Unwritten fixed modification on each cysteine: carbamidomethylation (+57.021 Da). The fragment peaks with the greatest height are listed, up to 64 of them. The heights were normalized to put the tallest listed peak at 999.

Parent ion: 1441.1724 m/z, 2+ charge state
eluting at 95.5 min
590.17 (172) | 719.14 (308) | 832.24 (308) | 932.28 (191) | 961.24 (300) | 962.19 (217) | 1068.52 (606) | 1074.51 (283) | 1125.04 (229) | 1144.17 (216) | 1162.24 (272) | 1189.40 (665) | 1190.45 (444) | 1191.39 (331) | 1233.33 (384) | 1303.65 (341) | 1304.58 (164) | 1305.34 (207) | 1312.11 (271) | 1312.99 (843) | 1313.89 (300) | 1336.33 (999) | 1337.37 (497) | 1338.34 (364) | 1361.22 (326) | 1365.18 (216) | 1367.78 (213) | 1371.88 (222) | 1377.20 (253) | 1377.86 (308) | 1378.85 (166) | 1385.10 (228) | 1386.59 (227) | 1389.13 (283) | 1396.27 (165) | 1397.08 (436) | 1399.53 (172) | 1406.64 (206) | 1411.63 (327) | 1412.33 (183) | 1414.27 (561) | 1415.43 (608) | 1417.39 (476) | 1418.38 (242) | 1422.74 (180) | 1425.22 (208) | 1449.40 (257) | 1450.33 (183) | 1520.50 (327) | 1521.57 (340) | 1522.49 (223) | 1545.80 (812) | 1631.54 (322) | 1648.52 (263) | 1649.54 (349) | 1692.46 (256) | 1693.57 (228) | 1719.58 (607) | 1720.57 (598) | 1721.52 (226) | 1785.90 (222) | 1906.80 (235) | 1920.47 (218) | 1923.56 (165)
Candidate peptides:
* GAEPSEFEESVAQALFDLENTNNELK: probable, 90%
Modified residues: none
Theoretical neutral mass: 2880.3301 Da
Mass error: +0.0 ppm
Intensity explained: 41%
Bonds covered: 11 of 25
Precursor neutral mass: 2880.330 Da
Residues whose order the peaks leave open: E3-V11, N20-K26
Marked peaks:
- 1336.33: y11
- 1189.40: y10
- 1719.58: y15
- 1720.57: y15 M+1
- 1337.37: y11 M+1
- 1190.45: y10 M+1
- 1233.33: b12
- 1521.57: y13 M+1
- 1520.50: y13
- 1361.22: b13
- 832.24: y7
- 961.24: y8
- 1074.51: y9
- 1162.24: b11
- 1648.52: y14
- 1449.40: y12
- 1692.46: b16
- 1377.20: y24 2+
- 1693.57: b16 M+1
- 1920.47: b18
- 962.19: y8 M+1
- 1144.17: b11-H2O
- 1412.33: y25 2+
- 1450.33: y12 M+1

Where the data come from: Enzymatic digestion was performed using trypsin. The data were collected using CID fragmentation. Fragment m/z values are accurate only to about 0.5.